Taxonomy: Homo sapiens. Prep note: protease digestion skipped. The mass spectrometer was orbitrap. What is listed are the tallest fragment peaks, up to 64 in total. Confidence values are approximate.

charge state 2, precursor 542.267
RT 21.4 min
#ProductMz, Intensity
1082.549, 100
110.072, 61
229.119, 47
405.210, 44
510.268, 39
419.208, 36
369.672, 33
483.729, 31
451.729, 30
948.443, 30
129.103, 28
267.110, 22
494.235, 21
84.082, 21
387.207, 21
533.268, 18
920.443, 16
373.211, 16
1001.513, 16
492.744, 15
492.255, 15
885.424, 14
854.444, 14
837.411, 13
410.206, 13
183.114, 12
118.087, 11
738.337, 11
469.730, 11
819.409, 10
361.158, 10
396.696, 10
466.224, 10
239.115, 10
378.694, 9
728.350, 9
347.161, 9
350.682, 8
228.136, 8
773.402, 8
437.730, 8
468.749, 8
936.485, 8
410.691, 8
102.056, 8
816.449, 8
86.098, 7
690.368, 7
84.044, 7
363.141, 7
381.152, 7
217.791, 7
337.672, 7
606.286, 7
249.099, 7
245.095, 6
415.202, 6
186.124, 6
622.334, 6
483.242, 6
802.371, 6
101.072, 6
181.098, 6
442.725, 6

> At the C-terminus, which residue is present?
V (valine).

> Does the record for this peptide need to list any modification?
Yes, report oxidation on M1.

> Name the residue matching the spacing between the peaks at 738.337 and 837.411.
The spacing of 99.074 matches valine (V), whose residue mass is 99.068.

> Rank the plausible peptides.
M(+15.99)PNKHNVEV (0.98)

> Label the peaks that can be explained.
{"84.044": "E-H2O immonium", "84.082": "K-NH3 immonium", "102.056": "E immonium", "110.072": "H immonium", "118.087": "y1", "181.098": "b2-CH4SO", "229.119": "y2-H2O", "245.095": "b2", "361.158": "b6-NH3 2+", "369.672": "b6 2+", "410.206": "b7-H2O 2+", "410.691": "b7-NH3 2+", "419.208": "b7 2+", "468.749": "y8 2+", "483.729": "b8 2+", "510.268": "prec-CH4SO 2+", "533.268": "prec-H2O 2+", "606.286": "b5-H2O", "690.368": "internal PNKHNV", "738.337": "b6", "773.402": "b7-CH4SO", "819.409": "b7-H2O", "837.411": "b7", "936.485": "y8", "948.443": "b8-H2O"}

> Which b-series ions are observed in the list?
b2, b6, b7 and b8.